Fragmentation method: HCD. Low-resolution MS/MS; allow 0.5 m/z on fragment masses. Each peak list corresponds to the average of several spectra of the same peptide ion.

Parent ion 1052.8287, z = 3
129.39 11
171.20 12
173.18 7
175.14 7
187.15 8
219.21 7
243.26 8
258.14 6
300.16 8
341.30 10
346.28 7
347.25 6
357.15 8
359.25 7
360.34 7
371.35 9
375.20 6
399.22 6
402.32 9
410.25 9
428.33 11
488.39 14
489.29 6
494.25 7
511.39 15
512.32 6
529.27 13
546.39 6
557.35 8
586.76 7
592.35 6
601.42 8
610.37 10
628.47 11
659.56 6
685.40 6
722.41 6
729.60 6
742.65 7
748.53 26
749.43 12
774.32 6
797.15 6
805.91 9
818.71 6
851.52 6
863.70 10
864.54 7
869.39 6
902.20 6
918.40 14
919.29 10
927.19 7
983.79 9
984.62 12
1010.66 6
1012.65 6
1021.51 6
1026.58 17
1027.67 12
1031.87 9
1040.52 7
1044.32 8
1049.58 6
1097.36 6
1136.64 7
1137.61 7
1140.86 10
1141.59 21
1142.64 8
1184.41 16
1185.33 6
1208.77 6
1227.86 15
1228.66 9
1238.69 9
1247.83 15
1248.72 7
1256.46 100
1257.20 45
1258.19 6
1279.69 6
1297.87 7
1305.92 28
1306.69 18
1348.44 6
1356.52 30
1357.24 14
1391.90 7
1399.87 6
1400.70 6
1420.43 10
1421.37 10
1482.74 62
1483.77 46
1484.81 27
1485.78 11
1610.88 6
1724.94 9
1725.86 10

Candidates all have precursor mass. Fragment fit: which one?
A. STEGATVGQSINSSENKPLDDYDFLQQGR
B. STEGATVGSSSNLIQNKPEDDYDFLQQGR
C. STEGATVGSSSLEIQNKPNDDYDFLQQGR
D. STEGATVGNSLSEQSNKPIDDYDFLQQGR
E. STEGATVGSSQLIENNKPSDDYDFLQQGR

The answer is STEGATVGSSSNLIQNKPEDDYDFLQQGR, option B.

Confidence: 0.99
Matched peaks: 171.20 -> b2-H2O; 175.14 -> y1; 300.16 -> b3-H2O; 357.15 -> b4-H2O; 360.34 -> y3; 375.20 -> b4; 428.33 -> b5-H2O; 488.39 -> y4; 489.29 -> y4 iso1; 529.27 -> b6-H2O; 601.42 -> y5; 628.47 -> b7-H2O; 685.40 -> b8-H2O; 748.53 -> y6; 749.43 -> y6 iso1; 805.91 -> y13++; 927.19 -> y15++; 983.79 -> y16++; 1026.58 -> y8; 1027.67 -> y8 iso1; 1097.36 -> y18++; 1140.86 -> y19++; 1141.59 -> y9; 1142.64 -> y9 iso1; 1184.41 -> y20++; 1227.86 -> y21++; 1238.69 -> y10-H2O; 1256.46 -> y22++; 1305.92 -> y23++; 1356.52 -> y24++; 1391.90 -> y25++; 1420.43 -> y26++; 1482.74 -> y12; 1483.77 -> y12 iso1; 1610.88 -> y13; 1724.94 -> y14; 1725.86 -> y14 iso1